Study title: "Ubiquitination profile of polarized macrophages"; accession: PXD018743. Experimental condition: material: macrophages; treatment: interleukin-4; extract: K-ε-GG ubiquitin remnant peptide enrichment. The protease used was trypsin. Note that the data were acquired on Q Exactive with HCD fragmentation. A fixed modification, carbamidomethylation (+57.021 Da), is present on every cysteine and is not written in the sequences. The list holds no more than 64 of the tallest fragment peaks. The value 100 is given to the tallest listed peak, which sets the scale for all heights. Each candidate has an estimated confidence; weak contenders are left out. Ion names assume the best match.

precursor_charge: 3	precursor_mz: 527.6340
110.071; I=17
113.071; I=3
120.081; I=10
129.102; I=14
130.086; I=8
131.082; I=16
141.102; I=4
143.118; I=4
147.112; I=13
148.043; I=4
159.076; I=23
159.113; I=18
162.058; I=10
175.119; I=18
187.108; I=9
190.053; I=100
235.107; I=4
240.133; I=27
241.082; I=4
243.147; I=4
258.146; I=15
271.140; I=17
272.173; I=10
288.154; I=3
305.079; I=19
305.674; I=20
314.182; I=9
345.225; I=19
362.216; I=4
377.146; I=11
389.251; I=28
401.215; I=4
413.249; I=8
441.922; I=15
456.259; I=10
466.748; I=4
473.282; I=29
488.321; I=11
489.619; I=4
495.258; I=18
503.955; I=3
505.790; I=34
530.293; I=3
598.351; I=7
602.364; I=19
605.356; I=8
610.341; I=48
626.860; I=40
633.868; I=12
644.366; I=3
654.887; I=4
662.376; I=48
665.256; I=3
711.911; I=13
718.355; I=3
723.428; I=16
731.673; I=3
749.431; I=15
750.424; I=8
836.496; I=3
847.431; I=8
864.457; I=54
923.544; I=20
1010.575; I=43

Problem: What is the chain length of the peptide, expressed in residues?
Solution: Its length is 14 residues.

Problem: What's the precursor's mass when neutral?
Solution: 1579.880 Da, calculated as (m/z − 1.00728) × 3.

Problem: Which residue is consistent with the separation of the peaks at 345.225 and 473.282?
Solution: The distance between the peaks is 128.057, which fits the residue mass of glutamine (Q), 128.059.

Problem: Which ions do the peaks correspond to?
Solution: [(175.119, "y_1"), (345.225, "y_3"), (473.282, "y_4"), (610.341, "y_5"), (305.674, "y_5²⁺"), (723.428, "y_6"), (362.216, "y_6²⁺"), (923.544, "y_8"), (1010.575, "y_9"), (505.790, "y_9²⁺"), (626.860, "y_10²⁺"), (662.376, "y_11²⁺"), (441.922, "y_11³⁺"), (711.911, "y_12²⁺"), (503.955, "y_13³⁺"), (159.076, "b_2"), (258.146, "b_3"), (456.259, "y_4-NH3"), (240.133, "b_3-H2O"), (131.082, "a_2"), (159.113, "int(SV-CO)"), (187.108, "int(SV)"), (288.154, "int(SSL)"), (314.182, "int(AK[GG])"), (401.215, "int(AK[GG]S)"), (413.249, "int(VAK[GG])"), (530.293, "int(K[GG]SSL)"), (110.071, "Imm-H")]

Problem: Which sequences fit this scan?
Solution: {"ASVAK[GG]SSLIHQGIR": 0.99}